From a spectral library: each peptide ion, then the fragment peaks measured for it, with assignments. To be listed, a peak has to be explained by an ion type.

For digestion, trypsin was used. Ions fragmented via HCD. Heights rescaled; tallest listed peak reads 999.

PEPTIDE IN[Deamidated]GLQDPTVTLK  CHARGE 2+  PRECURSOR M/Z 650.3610
143.118	165	int. GL-CO
147.113	184	y1
171.113	89	int. GL
181.097	43	int. PT-H2O
199.108	39	int. PT
201.123	281	a2
215.139	52	int. TL
229.118	361	b2
244.092	107	int. QD
258.144	96	a3
260.197	41	y2
286.140	751	b3
361.243	282	y3
371.228	201	a4
381.213	94	b4-H2O
399.224	138	b4
442.247	87	y8-H2O++
460.315	102	y4
658.412	999	y6
756.418	46	y7-NH3
773.441	398	y7
884.471	270	y8-NH3
901.504	328	y8
1071.608	217	y10
1186.624	216	y11
1187.636	250	y11 isotope
ID confidence: very strong, 99%

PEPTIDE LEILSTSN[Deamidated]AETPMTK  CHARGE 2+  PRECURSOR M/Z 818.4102
147.112	65	y1
215.139	160	a2
227.173	67	int. IL
243.133	999	b2
328.222	77	a3
356.218	356	b3
476.255	490	y4
577.307	139	y5
777.376	134	y7
979.434	140	y9
1167.519	376	y11
1280.609	152	y12
ID confidence: very strong, 98%

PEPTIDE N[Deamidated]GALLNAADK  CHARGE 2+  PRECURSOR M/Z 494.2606
145.061	211	a2
147.113	223	y1
157.133	149	int. AL-CO
173.056	602	b2
185.128	109	int. AL
186.088	59	int. NA
216.097	215	a3
228.134	114	int. LN
242.150	46	int. GAL
244.093	744	b3
262.140	262	y2
299.172	192	int. LNA
329.183	194	a4
333.176	233	y3
357.177	105	b4
370.205	39	int. LNAA
372.154	42	int. NAAD
404.213	215	y4
518.256	524	y5
614.320	87	y6-NH3
631.341	999	y6
744.423	458	y7
815.463	107	y8
872.488	59	y9
ID confidence: very strong, 99%